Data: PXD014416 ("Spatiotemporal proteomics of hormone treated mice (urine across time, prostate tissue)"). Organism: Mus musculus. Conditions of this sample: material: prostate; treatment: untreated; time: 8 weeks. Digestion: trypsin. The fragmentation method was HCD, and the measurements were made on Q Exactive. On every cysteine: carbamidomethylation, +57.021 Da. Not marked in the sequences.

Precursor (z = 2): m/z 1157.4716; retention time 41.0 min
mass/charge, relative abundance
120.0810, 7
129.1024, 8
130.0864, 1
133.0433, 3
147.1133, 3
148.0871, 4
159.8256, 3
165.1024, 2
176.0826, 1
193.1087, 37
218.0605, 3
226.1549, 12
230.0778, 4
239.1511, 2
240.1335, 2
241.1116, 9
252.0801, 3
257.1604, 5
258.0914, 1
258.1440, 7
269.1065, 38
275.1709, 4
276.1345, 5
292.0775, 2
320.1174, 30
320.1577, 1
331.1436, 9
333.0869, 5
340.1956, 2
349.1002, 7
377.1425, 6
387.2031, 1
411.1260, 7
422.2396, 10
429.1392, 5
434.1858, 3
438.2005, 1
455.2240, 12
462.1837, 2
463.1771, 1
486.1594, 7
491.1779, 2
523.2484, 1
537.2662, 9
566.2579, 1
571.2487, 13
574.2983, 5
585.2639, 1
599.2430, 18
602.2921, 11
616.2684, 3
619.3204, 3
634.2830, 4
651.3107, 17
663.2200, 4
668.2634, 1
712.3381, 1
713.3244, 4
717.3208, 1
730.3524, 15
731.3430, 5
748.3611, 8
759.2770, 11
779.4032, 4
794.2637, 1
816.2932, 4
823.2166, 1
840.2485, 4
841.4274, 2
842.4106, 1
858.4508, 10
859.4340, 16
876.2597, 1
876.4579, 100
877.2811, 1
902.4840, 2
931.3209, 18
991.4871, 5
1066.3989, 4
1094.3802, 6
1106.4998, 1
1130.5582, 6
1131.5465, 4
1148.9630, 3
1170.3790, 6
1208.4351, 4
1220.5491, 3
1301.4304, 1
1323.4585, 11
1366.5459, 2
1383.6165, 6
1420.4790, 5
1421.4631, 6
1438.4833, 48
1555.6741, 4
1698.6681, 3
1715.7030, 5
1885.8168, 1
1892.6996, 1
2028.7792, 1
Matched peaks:
147.1133 y1
275.1709 y2
422.2396 y3
537.2662 y4
651.3107 y5
779.4032 y6
876.4579 y7
991.4871 y8
1106.4998 y9
1220.5491 y10
1383.6165 y11
1555.6741 y13
1715.7030 y14
1885.8168 y16
269.1065 b2
429.1392 b3
486.1594 b4
599.2430 b5
759.2770 b6
816.2932 b7
931.3209 b8
1094.3802 b9
1208.4351 b10
1323.4585 b11
1438.4833 b12
1892.6996 b16
129.1024 y1-H2O
130.0864 y1-NH3
257.1604 y2-H2O
258.1440 y2-NH3
634.2830 y5-NH3
858.4508 y7-H2O
859.4340 y7-NH3
1698.6681 y14-NH3
2028.7792 y17-NH3
411.1260 b3-H2O
1420.4790 b12-H2O
1421.4631 b12-NH3
241.1116 a2
571.2487 a5
1148.9630 p-NH3²⁺
218.0605 internal CG
226.1549 internal PK
230.0778 internal ND
276.1345 internal FQ
292.0775 internal MC
331.1436 internal CGL
333.0869 internal CGD
340.1956 internal PKN
349.1002 internal MCG
377.1425 internal NDF
455.2240 internal DPKN
462.1837 internal MCGL
491.1779 internal CGLC
602.2921 internal PKNDF
730.3524 internal PKNDFQ
120.0810 Imm-F
133.0433 Imm-C(cam)
Candidate: HMCGLCGDYNDDPKNDFQK
Assignment confidence: confident
Close rivals: none
PTMs: only the fixed ones | Monoisotopic mass: 2312.9249 Da | Intensity explained: 76% | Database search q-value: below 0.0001 | Source protein: Mucin-2 (Fcgbpl1, E9PVG8) | Observed mass: 2312.929 Da | Stretches of unproven order: H1-M2